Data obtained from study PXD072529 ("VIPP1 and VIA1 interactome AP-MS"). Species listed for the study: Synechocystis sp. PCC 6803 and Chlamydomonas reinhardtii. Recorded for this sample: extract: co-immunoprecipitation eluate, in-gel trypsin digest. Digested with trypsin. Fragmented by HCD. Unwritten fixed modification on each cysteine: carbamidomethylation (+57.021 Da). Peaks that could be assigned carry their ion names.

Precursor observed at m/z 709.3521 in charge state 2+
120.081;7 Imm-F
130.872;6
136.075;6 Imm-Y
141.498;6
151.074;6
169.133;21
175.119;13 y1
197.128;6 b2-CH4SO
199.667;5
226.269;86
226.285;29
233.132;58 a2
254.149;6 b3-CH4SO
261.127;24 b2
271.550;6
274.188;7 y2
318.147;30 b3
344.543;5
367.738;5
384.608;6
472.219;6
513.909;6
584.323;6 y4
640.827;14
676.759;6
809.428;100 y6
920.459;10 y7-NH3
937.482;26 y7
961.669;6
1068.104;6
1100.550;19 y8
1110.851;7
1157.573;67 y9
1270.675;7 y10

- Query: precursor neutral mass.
  1416.690 Da, where the mass equals 2 times (m/z − 1.00728).

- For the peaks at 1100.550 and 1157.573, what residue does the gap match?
  The two peaks differ by 57.023; this matches glycine (G), residue mass 57.021.

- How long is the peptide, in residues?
  It has 11 residues.

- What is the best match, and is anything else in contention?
  M[Oxidation]IGYQPQFYVR - near certain, 99%

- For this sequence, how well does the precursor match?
  Theory gives m/z 709.3503; the error is then +2.6 ppm.